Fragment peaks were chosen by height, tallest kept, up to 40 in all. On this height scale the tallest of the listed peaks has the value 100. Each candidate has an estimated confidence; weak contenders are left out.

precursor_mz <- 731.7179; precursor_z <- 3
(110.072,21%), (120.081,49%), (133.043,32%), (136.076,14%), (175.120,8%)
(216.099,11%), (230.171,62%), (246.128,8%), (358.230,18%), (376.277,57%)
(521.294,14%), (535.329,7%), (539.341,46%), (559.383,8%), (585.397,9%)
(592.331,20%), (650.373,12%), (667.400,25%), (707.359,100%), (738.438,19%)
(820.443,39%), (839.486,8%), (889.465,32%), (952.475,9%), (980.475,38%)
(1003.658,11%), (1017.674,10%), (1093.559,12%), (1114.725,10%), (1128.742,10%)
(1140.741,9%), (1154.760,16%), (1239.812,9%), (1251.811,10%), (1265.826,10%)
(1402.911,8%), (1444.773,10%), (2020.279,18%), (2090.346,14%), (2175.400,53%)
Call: [+229.1629]-QYADIC[+57.0215]LFNTAQYK[+229.1629] (confidence 99%)
Molecular formula: C94[13C]8H155N21[15N]2O28S
Calculated monoisotopic mass: 2192.1342 Da
Mass error: -1.0 ppm
Share of listed intensity explained: 67%
Bonds covered: 12 of 13
Source protein: Beta-arrestin-1 (ARRB1, P49407)
Position in protein: 237-250
Precursor neutral mass: 2192.132 Da
Fragment annotation:
120.081	immonium F
133.043	immonium C(cam)
136.076	immonium Y
216.099	internal-NT
230.171	cleaved tag
358.230	b1
376.277	y1
521.294	b2
539.341	y2
592.331	b3
650.373	y3-NH3
667.400	y3
707.359	b4
738.438	y4
820.443	b5
839.486	y5
952.475	a6
980.475	b6
1093.559	b7

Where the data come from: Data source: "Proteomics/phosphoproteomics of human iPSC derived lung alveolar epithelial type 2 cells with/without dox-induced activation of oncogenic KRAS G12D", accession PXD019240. The sample comes from Homo sapiens. Experimental condition: strain: iPSC line with NKX2-1 GFP and SFTPC tdTomato reporters; material: iPSC-derived alveolar epithelial type 2 cells; genotype: doxycycline-inducible KRAS G12D in AAVS1; extract: whole proteome; tmt mix: doxycycline vs vehicle. Proteins were proteolysed with trypsin. The experiment used Q Exactive HF-X as its mass spectrometer. The peak lists were processed by MaxQuant, which moves fragments of known charge to their 1+ m/z.